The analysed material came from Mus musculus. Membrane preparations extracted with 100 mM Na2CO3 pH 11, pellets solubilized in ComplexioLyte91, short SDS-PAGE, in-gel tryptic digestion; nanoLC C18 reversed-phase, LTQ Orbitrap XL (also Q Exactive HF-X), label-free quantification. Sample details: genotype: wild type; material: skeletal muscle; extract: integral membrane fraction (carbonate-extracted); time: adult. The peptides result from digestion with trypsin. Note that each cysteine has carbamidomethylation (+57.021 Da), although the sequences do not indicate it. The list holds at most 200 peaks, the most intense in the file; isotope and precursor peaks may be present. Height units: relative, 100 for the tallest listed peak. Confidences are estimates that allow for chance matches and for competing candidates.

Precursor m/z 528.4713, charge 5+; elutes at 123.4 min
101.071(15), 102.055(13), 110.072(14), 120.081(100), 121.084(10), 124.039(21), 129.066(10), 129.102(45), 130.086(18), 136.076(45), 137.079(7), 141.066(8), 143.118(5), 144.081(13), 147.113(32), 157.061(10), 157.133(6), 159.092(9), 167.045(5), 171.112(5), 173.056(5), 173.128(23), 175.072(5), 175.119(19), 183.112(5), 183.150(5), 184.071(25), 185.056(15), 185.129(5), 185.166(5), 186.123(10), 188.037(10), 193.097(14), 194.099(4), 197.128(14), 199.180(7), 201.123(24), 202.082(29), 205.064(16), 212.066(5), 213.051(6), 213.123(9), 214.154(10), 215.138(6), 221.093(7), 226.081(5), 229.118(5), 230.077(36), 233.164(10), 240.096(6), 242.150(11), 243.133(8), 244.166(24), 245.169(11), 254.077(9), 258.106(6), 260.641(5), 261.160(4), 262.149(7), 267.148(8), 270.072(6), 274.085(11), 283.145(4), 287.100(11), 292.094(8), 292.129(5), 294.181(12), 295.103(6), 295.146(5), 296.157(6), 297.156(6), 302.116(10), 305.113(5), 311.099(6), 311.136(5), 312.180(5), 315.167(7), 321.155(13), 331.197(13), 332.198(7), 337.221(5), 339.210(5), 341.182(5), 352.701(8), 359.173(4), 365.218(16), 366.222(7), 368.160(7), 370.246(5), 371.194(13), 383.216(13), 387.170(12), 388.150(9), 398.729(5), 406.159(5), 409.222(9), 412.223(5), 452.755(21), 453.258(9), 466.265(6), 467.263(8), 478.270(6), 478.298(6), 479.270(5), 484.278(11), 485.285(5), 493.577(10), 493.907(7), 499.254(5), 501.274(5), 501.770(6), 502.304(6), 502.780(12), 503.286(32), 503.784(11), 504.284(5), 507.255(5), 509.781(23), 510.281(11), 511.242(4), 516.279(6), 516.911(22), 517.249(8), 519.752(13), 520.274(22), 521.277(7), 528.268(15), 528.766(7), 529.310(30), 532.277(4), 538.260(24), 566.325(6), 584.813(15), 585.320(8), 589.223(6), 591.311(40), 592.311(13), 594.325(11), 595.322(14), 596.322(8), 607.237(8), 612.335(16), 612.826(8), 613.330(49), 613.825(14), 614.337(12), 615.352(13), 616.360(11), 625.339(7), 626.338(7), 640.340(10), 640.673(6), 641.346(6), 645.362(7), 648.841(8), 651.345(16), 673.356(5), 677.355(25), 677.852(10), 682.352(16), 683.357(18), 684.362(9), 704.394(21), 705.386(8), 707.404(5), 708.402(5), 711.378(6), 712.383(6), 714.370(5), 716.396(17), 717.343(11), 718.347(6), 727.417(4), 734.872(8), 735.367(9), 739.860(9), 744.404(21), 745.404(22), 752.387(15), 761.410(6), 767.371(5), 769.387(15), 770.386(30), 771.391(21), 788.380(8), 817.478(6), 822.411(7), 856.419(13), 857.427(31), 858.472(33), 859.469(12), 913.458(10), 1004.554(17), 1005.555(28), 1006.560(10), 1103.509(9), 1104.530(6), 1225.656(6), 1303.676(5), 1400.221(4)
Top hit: GM(+15.99)SISDLAGKLSTDDLNSLIAHAHR
Probability correct: 90%
Alternatives: n/a
Mods: oxidation on M2 | Theoretical neutral mass: 2637.3181 Da | Mass error: +0.8 ppm | Explained intensity: 14% | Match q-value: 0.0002 | Species: Mus musculus | Residues the ladder does not order: G1-M2, I4-D6, A8-D15
Peak annotations:
591.31: y5
509.78: y9^2
520.27: y4
704.39: y6
452.76: y8^2
175.12: y1
205.06: b2
110.07: immonium H
383.22: y3
592.31: y5+i
387.17: b4-H2O
510.28: y9^2+i
274.09: b3-H2O
640.34: y18^3
453.26: y8^2+i
141.07: b2-CH4SO
292.09: b3
352.70: y6^2
607.24: b6
521.28: y4+i
566.33: y10^2
296.16: y5^2
817.48: y7
640.67: y18^3+i
589.22: b6-H2O
341.18: b4-CH4SO
312.18: y2
260.64: y4^2
Likely interfering peptide: QIIEQLSSGFFSPK (3+), giving y1 147.11, b2 242.15, y2 244.17, y3 331.20, b4 484.28, b5 612.34, y6 682.35, y7 769.39, y8 856.42